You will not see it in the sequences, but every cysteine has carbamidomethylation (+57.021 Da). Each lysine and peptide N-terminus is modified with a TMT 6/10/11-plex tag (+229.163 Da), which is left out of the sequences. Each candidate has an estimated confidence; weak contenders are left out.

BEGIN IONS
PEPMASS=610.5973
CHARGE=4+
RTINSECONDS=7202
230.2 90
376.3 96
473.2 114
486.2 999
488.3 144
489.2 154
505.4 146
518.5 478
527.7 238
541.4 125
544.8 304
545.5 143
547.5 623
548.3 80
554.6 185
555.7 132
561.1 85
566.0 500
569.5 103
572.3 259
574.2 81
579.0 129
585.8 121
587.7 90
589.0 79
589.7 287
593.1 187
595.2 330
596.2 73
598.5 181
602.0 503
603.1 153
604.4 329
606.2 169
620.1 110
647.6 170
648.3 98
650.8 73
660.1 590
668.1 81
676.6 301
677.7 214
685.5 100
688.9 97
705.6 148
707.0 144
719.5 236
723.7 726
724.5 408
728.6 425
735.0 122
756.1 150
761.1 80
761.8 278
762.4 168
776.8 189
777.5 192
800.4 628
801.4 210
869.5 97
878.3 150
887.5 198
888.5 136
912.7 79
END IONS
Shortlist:
1) GGEVLDSPHDDIKLEK	very strong, 99%
Modified residues: only the fixed ones
Elemental formula: C99[13C]12H182N23[15N]3O34
Precursor mass error: -1.0 ppm
Cleavages seen: 10 of 15
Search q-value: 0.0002
Neutral mass: 2438.360 Da
Residues the ladder does not order: G1-E3, I12-L14
Fragment assignments:
- 376.3: y1
- 473.2: b3
- 486.2: y8+++
- 488.3: y2-NH3 or y4++
- 505.4: y2
- 518.5: y9+++
- 544.8: y5++
- 547.5: y10+++
- 572.3: b4
- 606.2: precursor-H2O++++
- 660.1: y7++
- 676.6: b11++
- 685.5: b5
- 728.6: y8++
- 800.4: b6
- 801.4: b6 M+1
- 878.3: y11++
- 887.5: b7
- 888.5: b7 M+1

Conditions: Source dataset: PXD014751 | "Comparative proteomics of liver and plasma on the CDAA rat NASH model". The sample was prepared from Rattus norvegicus. Sample conditions: strain: Han Wistar (RjHan:WI); time: 12 weeks on diet; diet: CDAA and CSAA animals mixed in one TMT plex. The proteins underwent trypsin digestion. Which instrument and fragmentation? Orbitrap Fusion Lumos and CID. The fragment scans are low resolution (about ±0.5 m/z).